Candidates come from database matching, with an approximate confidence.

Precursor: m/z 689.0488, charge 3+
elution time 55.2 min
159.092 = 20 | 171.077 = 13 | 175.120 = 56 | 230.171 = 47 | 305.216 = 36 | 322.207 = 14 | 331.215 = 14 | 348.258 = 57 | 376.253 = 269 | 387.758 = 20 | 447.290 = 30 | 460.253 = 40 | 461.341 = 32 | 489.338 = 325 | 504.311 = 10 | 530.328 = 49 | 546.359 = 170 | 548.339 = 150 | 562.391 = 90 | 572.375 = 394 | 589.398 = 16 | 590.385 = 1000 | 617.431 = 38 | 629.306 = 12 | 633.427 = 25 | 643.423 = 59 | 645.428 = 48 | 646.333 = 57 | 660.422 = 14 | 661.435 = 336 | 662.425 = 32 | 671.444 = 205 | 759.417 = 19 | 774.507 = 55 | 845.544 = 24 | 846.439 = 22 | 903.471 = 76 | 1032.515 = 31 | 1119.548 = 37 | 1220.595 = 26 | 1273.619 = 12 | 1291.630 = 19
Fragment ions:
m/z 376.25: b1
m/z 548.34: b3
m/z 903.47: y8
m/z 348.26: a1
m/z 646.33: y5
m/z 175.12: y1
m/z 774.51: b5
m/z 530.33: b3-H2O
m/z 460.25: y4
m/z 1119.55: y10
m/z 305.22: intact tag
m/z 1032.52: y9
m/z 447.29: b2
m/z 1220.60: y11
m/z 845.54: b6
m/z 159.09: imm(W)
m/z 1291.63: y12
m/z 759.42: y6
m/z 629.31: y5-NH3
m/z 1273.62: y12-H2O
Possible sequences: {"(+304.21)-AATIIATSEGSLWGLDR": 0.99}
Mods: a TMTpro tag on the N-terminus | Chemical formula: C85[13C]7H150N22[15N]2O29 | Calculated monoisotopic mass: 2064.1176 Da | Intensity explained: 27% | Bonds covered: 12 of 16 | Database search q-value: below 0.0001 | Protein match: cAMP-dependent protein kinase type II-alpha regulatory subunit (Prkar2a, P12367) | Taxon: Mus musculus

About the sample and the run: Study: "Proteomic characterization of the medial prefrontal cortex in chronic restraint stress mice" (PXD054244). The biological source of the sample is Mus musculus. The sample: material: medial prefrontal cortex. Proteolysis was carried out with trypsin. Note that the instrument was Orbitrap Fusion Lumos.